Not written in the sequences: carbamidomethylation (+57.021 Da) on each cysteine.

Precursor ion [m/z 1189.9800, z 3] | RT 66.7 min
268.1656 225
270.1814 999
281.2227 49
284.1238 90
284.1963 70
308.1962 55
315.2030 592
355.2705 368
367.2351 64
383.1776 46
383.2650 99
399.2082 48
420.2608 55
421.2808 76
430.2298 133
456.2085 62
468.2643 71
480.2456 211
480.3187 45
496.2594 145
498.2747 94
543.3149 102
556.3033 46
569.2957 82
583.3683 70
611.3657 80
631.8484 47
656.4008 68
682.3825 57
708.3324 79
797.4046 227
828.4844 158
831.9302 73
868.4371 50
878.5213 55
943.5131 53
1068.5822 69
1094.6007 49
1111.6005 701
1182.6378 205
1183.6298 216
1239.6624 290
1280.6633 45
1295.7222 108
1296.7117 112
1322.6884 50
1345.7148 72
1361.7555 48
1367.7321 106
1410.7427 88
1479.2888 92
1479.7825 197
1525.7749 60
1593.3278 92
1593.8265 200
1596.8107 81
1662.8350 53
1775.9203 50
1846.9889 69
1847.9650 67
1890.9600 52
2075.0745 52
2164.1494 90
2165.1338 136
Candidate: VLGLPMPGLPDPGRPYVLVADDLAPADTALLDPAK (prob. 99%)
Modifications: none
Chemical formula: C163H263N39O48S
Precursor error: +3.5 ppm
Explained intensity: 73%
Protein's organism: Streptomyces peucetius
Neutral mass: 3566.918 Da
Stretches of unproven order: V1-G3, P7-L9, P10-D11, P12-V19, P25-A26, T28-A29, P33-K35
Fragment matches: 270.1814 b3, 1111.6005 y11, 315.2030 y3, 355.2705 a4, 1239.6624 y24^2, 268.1656 GLP internal, 480.2456 PGLPD internal, 1182.6378 y12, 1593.8265 y31^2 isotope, 1479.7825 y29^2 isotope, 828.4844 y8, 496.2594 PMPGL internal, 430.2298 y4, 1295.7222 y13, 543.3149 y5, 383.2650 b4, 1479.2888 y29^2, 1593.3278 y31^2, 284.1238 PAD internal, 1410.7427 y14, 569.2957 PADTAL internal, 1596.8107 y16, 611.3657 b6, 1345.7148 y26^2, 583.3683 a6, 284.1963 LGL internal, 656.4008 y6, 456.2085 PADTA internal, 1525.7749 y15, 878.5213 b9, 943.5131 y9, 399.2082 GLPM internal, 383.1776 PMPG internal, 556.3033 y11^2, 480.3187 b5

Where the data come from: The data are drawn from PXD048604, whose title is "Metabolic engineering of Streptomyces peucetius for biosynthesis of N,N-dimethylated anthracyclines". The material is from Streptomyces peucetius subsp. caesius. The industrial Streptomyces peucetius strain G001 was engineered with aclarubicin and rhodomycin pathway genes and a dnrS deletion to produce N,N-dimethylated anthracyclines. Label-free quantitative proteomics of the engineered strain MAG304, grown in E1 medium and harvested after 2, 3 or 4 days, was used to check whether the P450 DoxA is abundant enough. The digestion used trypsin. Peptides were fragmented with HCD and the spectra were recorded on Q Exactive HF.